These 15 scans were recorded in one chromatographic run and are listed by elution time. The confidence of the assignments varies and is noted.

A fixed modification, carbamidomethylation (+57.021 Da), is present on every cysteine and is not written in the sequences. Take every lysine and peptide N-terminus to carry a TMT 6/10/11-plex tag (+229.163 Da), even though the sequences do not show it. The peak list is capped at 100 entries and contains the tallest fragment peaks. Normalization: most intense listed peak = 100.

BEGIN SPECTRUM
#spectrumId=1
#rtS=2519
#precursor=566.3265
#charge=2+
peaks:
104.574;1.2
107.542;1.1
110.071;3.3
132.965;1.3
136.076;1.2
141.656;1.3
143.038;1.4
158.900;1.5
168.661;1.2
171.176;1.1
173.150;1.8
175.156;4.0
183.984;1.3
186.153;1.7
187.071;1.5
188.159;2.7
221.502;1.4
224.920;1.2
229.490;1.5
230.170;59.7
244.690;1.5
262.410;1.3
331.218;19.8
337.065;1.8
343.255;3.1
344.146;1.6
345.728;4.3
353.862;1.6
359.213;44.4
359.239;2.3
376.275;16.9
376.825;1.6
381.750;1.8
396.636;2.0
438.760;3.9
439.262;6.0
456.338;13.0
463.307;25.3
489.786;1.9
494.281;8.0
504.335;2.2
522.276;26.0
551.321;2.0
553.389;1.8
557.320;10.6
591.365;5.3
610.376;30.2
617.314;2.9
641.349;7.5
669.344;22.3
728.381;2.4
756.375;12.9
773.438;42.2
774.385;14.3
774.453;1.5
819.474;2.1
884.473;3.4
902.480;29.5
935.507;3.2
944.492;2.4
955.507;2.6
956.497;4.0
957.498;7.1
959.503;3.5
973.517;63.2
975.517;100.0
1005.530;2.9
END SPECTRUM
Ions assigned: none
Match: no confident match

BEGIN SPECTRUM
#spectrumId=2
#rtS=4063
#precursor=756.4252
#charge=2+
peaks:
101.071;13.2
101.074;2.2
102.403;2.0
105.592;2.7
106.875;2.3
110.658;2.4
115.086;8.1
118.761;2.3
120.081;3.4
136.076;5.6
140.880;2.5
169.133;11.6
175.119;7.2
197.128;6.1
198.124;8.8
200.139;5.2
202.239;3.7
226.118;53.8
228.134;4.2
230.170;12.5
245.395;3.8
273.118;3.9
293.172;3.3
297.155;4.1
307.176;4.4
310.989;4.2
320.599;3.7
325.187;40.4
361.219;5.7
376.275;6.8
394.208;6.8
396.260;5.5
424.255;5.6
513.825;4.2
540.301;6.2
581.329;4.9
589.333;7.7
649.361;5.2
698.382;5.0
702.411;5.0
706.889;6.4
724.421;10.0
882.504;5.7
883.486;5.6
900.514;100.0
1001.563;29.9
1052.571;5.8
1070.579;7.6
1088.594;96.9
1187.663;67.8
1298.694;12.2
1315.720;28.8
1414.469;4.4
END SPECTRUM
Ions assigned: none
Match: none found

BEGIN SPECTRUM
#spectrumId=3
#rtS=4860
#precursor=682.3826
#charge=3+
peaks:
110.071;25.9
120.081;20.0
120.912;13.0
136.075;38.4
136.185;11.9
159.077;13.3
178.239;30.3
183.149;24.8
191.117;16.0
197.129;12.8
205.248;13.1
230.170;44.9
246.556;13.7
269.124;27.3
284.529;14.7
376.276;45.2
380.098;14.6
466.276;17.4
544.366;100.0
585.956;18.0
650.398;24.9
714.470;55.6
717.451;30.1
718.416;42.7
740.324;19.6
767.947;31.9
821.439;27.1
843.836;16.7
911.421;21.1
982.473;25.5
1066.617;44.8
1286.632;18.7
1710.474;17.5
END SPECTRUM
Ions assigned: none
Match: no reliable match

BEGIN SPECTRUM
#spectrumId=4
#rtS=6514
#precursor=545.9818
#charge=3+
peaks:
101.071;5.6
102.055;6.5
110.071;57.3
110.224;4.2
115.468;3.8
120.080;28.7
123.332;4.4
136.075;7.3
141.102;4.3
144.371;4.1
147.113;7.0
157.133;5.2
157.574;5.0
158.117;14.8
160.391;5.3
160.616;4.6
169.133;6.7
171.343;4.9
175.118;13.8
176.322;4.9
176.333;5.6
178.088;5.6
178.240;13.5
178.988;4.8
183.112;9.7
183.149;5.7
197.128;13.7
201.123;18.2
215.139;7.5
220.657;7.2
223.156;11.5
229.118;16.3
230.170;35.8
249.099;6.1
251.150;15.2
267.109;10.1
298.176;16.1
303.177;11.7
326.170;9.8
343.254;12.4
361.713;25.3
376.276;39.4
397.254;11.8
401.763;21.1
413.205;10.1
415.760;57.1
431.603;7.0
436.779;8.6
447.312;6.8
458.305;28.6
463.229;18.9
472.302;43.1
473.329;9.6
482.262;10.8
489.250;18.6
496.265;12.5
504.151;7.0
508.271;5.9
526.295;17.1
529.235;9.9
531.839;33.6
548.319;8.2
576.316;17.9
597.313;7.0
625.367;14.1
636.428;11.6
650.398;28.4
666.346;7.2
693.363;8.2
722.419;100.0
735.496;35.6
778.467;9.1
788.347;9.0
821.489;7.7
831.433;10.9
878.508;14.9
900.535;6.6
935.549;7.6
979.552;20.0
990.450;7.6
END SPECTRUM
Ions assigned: none
Match: no peptide assigned

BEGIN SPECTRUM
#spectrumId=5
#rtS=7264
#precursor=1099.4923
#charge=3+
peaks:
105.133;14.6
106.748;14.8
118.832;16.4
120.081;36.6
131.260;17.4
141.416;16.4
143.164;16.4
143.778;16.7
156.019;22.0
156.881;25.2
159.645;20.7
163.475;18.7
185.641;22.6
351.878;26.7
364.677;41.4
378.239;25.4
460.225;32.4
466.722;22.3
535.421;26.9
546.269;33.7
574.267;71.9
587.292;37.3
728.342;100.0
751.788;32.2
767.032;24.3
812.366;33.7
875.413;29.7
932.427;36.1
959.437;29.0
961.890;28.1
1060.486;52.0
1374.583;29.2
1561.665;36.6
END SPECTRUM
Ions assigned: none
Match: none found

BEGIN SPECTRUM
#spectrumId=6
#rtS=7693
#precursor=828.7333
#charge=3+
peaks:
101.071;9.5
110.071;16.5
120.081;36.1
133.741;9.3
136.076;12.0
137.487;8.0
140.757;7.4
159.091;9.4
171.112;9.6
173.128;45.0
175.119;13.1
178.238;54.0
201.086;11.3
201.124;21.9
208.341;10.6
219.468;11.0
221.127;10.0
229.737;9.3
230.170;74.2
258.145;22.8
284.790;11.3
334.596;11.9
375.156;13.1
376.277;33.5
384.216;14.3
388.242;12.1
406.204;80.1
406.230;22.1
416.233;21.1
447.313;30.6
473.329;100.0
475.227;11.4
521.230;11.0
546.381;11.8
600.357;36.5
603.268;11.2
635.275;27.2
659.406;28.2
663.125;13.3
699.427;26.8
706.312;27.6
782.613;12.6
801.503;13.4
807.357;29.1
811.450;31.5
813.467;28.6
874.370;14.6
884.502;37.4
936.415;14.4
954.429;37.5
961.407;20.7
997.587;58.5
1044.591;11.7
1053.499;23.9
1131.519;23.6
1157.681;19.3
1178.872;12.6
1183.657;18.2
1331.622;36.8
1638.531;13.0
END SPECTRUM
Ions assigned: none
Match: unknown

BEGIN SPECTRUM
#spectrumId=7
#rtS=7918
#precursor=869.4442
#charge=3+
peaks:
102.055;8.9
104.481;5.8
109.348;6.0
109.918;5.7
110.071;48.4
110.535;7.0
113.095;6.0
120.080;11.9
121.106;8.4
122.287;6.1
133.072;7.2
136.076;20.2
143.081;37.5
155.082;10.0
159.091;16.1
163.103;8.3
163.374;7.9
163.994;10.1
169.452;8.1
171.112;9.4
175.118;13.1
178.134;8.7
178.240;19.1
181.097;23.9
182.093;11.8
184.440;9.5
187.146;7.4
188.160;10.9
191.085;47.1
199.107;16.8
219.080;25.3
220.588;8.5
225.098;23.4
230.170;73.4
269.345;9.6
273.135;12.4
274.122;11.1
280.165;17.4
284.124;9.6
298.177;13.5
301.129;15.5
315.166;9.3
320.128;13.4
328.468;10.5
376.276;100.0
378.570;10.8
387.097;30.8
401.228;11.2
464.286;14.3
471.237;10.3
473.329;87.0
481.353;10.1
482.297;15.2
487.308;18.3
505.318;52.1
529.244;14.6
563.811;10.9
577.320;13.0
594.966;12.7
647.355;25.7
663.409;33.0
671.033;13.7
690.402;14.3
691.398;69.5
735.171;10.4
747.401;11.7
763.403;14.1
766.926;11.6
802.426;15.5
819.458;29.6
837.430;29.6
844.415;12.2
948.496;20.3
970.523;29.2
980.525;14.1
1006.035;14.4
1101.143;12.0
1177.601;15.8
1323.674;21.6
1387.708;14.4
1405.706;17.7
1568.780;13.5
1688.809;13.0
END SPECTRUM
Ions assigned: none
Match: no reliable match

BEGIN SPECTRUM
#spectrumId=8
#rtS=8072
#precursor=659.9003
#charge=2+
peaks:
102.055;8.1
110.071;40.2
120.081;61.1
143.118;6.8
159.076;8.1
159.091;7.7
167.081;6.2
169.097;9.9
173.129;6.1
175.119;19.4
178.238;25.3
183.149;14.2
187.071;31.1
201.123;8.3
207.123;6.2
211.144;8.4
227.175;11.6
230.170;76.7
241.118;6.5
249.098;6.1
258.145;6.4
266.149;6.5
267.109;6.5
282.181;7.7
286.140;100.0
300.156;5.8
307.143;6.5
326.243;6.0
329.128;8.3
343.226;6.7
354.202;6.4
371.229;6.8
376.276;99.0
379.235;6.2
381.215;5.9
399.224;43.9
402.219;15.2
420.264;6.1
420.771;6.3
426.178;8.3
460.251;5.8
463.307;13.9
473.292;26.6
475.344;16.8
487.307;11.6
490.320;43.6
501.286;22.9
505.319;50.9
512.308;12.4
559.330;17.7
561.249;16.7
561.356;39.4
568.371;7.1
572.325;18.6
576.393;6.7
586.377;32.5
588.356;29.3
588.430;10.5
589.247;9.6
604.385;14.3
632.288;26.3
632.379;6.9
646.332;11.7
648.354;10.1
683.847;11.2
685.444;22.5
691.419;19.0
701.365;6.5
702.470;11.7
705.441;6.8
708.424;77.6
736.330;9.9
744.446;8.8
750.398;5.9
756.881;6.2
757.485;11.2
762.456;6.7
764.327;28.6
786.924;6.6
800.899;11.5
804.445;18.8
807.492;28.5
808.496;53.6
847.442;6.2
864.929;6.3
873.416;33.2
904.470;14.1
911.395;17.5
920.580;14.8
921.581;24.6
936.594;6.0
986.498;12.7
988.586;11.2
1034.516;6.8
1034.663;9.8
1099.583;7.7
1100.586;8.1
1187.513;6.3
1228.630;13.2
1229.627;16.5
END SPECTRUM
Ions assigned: none
Match: no confident match
Several fragments fit a peptide of similar m/z: SPFSVGVSPSLDLSK [z=3] - y(1) (376.276), y(2) (463.307), y(3) (576.393), b(4) (648.354), y(4) (691.419), b(6) (804.445), y(7) (988.586)

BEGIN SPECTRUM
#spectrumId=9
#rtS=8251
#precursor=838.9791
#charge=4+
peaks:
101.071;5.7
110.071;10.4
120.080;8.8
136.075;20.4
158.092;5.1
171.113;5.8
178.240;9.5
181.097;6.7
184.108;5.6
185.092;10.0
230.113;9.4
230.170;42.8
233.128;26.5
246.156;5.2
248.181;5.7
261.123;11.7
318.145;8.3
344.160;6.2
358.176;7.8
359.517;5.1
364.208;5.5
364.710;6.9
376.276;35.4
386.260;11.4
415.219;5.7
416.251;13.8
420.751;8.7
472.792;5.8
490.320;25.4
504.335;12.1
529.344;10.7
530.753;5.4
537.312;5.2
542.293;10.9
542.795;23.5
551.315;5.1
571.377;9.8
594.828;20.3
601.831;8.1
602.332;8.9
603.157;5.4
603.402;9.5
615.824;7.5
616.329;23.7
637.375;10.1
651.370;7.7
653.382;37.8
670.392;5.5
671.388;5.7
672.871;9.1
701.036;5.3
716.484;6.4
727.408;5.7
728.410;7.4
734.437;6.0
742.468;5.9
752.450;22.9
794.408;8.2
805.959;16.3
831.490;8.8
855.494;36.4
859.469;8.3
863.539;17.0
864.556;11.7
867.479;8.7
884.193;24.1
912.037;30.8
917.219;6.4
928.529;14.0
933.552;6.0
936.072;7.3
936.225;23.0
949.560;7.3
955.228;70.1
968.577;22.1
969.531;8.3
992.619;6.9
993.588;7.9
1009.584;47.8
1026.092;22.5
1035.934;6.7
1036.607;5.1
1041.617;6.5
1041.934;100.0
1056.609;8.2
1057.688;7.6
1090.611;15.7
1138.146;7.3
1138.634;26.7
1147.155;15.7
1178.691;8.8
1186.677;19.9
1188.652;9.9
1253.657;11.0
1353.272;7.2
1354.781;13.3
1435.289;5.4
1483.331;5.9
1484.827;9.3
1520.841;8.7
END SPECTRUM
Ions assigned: none
Match: unknown

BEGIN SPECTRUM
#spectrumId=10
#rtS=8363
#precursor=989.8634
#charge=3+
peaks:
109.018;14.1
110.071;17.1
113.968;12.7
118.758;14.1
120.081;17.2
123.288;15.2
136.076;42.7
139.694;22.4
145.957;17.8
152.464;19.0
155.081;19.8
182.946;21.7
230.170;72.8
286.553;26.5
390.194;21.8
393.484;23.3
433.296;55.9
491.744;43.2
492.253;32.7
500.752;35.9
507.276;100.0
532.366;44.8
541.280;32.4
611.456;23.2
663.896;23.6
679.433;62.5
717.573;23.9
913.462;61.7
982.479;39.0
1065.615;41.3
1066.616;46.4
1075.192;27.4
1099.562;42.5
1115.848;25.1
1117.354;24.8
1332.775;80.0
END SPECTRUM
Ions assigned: tag ion (230.170), b(1) (390.194), y(10)^2+ (663.896), b(7) (913.462)
Match: CGANALPDRVSEAAGLEASLPWPK
Assignment confidence: unlikely
Next best: KLYDSAFHPDTGDKM[+15.9949]NVIGR (unlikely); IDIAAILCAEAGRGFGGSKCSLSR (unlikely)

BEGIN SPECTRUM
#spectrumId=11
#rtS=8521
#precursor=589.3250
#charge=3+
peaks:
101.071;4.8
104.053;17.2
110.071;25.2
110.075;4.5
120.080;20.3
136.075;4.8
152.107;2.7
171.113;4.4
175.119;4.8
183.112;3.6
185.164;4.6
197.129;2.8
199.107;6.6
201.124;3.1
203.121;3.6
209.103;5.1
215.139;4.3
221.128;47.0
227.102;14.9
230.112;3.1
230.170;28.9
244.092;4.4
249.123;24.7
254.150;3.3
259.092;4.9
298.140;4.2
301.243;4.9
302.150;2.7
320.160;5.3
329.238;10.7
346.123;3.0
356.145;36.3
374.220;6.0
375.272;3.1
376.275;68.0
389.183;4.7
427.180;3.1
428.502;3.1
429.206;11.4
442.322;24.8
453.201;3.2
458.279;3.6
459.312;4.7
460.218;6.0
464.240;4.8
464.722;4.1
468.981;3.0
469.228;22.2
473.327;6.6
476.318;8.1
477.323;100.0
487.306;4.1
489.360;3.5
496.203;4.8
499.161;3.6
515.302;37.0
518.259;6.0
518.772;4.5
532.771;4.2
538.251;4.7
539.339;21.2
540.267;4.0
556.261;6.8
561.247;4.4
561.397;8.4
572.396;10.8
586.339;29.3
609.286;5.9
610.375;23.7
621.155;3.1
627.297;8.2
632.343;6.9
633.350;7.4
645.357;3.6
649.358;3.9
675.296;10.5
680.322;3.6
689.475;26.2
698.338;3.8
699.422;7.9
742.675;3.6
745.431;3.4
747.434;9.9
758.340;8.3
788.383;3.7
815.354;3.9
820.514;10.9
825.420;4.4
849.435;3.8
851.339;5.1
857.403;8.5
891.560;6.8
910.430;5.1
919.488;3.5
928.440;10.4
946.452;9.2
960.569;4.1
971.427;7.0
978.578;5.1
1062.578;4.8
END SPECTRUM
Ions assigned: none
Match: unknown

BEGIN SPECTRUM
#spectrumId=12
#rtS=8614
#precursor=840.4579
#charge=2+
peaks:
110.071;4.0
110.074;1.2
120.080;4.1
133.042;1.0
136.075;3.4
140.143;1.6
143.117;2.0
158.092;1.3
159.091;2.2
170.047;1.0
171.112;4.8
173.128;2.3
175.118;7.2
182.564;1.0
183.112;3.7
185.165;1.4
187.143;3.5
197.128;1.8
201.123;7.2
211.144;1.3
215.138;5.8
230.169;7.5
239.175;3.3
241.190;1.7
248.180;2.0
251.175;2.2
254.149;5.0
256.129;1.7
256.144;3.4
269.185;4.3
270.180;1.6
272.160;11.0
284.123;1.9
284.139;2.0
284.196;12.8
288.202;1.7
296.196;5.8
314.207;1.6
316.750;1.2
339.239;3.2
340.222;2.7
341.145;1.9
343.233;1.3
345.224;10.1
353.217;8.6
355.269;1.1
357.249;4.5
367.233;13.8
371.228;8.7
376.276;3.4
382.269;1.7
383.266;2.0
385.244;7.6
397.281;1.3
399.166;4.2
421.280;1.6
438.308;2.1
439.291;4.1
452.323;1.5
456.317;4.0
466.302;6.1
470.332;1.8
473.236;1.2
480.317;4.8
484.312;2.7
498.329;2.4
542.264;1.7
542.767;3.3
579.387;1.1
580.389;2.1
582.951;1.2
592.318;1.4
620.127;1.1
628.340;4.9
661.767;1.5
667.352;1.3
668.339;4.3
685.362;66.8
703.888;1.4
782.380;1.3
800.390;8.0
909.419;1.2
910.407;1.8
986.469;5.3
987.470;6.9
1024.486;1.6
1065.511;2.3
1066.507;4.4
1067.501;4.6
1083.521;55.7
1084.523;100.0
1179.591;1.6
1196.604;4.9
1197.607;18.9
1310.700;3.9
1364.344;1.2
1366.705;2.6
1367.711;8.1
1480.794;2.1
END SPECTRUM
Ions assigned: none
Match: none found

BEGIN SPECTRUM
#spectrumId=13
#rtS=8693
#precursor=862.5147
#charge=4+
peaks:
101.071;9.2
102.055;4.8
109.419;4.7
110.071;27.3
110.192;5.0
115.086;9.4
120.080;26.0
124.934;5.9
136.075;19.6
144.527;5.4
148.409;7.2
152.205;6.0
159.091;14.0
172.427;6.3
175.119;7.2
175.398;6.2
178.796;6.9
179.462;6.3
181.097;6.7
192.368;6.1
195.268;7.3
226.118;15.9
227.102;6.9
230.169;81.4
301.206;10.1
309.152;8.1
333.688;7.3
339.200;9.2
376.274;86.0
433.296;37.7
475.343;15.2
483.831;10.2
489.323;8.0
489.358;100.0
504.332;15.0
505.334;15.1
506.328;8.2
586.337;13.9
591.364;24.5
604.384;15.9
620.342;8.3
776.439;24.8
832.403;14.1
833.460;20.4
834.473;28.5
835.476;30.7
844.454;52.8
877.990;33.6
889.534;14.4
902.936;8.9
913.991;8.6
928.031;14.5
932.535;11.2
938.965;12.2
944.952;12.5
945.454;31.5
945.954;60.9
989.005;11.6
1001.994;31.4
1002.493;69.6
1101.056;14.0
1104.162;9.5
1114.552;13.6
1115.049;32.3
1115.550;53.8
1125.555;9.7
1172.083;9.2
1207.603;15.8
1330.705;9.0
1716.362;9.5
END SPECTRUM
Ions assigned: none
Match: none found

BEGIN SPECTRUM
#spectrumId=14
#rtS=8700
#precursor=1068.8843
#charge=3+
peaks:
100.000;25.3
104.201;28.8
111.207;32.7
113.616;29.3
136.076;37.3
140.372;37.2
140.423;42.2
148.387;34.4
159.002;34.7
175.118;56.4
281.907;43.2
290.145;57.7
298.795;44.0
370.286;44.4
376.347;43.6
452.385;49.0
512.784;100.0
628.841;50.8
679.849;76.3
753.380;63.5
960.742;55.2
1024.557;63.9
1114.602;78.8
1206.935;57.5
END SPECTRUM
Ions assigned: none
Match: none found

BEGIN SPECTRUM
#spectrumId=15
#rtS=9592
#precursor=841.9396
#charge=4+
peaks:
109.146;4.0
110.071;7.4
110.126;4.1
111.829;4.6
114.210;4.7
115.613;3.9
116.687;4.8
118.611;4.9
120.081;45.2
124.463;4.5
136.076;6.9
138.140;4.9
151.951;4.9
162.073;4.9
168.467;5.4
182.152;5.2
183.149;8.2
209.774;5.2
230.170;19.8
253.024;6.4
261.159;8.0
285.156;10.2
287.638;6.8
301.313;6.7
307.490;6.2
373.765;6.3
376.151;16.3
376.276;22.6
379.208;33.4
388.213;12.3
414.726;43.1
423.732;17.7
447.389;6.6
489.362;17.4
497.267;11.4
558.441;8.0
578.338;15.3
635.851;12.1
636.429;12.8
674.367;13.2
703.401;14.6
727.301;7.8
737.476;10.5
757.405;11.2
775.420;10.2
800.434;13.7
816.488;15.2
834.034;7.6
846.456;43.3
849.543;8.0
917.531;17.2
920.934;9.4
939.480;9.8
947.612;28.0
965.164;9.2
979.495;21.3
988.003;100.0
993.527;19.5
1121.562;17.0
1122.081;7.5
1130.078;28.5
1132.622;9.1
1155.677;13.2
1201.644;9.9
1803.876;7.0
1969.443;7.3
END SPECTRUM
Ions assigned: Imm-F (120.081), Imm-Y (136.076), tag ion (230.170), int FL (261.159), int LGN (285.156), int PYD (376.151), y(7)^2+ (578.338), y(8)^2+ (635.851), b(4) (674.367), b(5)-H2O (757.405), b(5) (775.420), y(11)^2+ (800.434), b(6) (846.456), y(13)^2+ (939.480), y(14)-NH3^2+ (979.495), y(14)^2+ (988.003), b(7) (993.527), y(17)-NH3^2+ (1121.562), y(17)^2+ (1130.078), y(7) (1155.677)
Match: SPPYTAFLGNLPYDVTEDSIKEFFR
Assignment confidence: probable

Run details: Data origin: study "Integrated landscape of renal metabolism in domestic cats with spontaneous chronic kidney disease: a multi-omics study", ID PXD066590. The sample is from Felis catus. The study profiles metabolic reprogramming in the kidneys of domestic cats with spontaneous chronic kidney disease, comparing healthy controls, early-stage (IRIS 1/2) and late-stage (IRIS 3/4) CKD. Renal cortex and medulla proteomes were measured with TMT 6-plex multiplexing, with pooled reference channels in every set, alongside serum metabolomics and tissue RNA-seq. Recorded for this sample: material: kidney medulla. The digest was prepared with trypsin. Instrument of acquisition: Orbitrap Fusion Lumos.